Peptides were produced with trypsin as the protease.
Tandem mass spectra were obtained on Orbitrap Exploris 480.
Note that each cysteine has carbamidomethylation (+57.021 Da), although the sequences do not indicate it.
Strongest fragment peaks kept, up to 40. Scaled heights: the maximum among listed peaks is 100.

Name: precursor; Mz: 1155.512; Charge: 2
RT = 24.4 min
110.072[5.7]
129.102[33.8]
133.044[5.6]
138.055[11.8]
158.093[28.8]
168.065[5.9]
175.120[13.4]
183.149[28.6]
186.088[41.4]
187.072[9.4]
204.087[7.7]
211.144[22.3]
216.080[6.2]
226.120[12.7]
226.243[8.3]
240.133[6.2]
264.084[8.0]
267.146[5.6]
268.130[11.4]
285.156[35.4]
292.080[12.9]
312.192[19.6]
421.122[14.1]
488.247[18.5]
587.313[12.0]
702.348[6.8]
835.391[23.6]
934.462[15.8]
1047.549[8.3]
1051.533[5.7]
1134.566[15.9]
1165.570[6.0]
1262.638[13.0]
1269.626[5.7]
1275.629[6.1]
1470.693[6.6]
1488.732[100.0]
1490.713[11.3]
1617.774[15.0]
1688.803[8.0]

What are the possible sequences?
CMENSAEPEQSLVCQCLVR
Match probability: 90%

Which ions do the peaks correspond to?
175.120	y1
835.391	y6
934.462	y7
1047.549	y8
1134.566	y9
1262.638	y10
1488.732	y12
1617.774	y13
1688.803	y14
292.080	b2
421.122	b3
158.093	y1-NH3
133.044	a1
264.084	a2

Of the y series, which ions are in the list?
y1, y6, y7, y8, y9, y10, y12, y13 and y14.